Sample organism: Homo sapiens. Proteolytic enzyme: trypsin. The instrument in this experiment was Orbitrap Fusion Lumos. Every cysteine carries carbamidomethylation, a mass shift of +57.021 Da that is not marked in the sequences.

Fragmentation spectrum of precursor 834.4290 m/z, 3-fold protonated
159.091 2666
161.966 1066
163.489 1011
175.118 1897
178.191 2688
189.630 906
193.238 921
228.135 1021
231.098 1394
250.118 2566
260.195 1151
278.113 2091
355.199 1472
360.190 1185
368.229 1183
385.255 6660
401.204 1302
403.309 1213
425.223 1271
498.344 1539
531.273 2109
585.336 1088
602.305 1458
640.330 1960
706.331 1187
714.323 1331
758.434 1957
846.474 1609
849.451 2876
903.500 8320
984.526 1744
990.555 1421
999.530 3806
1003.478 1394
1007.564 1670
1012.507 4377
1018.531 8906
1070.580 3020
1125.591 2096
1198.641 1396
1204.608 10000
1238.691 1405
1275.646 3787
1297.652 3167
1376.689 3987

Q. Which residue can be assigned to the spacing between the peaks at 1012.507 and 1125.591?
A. The two peaks differ by 113.084; this matches leucine or isoleucine (L/I), residue mass 113.084.

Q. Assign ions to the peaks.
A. 175.118 is y1 +R, 385.255 is y3 +PL, 498.344 is y4 +L, 846.474 is y7 +SNF, 903.500 is y8 +G, 1018.531 is y9 +D, 1204.608 is y10 +W, 1275.646 is y11 +A, 1376.689 is y12 +T, 849.451 is b7, 425.223 is b7 2+, 1012.507 is b8 +Y, 1125.591 is b9 +L, 1297.652 is b11 +TA, 368.229 is y3-NH3, 640.330 is b11-H2O 2+, 159.091 is immonium W

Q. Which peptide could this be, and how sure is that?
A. LRQPPPCYLTAWDGSNFLPLR, 0.99

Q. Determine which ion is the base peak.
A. m/z 1204.608 represents y10, namely the last 10 residues (WDGSNFLPLR), charge 1+.